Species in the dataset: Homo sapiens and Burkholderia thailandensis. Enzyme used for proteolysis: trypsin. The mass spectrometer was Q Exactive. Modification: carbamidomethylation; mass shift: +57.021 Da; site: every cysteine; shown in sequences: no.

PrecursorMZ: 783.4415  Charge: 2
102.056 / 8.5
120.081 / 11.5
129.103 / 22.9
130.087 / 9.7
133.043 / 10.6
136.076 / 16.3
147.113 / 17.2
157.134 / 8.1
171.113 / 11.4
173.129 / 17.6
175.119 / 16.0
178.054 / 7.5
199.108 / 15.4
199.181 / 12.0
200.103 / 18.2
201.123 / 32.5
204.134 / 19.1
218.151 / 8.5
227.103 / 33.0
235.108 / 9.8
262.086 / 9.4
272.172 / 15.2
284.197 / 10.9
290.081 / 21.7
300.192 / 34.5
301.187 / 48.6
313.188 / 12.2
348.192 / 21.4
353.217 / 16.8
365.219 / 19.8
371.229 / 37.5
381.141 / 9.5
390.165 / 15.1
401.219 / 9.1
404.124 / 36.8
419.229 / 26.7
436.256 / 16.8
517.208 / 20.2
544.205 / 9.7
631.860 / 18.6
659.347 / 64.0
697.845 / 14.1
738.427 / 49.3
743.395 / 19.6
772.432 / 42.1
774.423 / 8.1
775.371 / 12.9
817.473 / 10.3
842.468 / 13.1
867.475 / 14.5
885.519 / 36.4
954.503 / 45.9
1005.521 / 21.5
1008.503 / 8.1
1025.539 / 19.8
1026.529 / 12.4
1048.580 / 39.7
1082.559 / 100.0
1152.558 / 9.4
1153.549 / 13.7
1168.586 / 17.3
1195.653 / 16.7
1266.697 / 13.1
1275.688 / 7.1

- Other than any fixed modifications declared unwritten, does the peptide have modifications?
  No.

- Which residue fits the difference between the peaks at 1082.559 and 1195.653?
  Here the gap is 113.094, a match for leucine or isoleucine (L/I) with its residue mass of 113.084.

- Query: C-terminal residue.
  The residue is arginine (R).

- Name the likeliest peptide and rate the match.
  * SIVALGASEPLNAAPR - 90%

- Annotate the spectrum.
  y1 175.119 | y2 272.172 | y7 738.427 | y8 867.475 | y9 954.503 | y10 1025.539 | y11 1082.559 | y12 1195.653 | b2 201.123 | b3 300.192 | b4 371.229 | y10-NH3 1008.503 | b4-H2O 353.217 | a2 173.129 | int. IVA 284.197 | int. ALGA 313.188 | Imm-E 102.056

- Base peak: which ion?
  At m/z 1082.559 the ion is y11, which denotes the last 11 residues (GASEPLNAAPR), charge 1+.

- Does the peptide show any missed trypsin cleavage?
  No site was missed.

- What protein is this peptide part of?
  Cobalamin adenosyltransferase (C7S16_2039, A0AAW9CSX0, Burkholderia thailandensis), residues 134 to 149.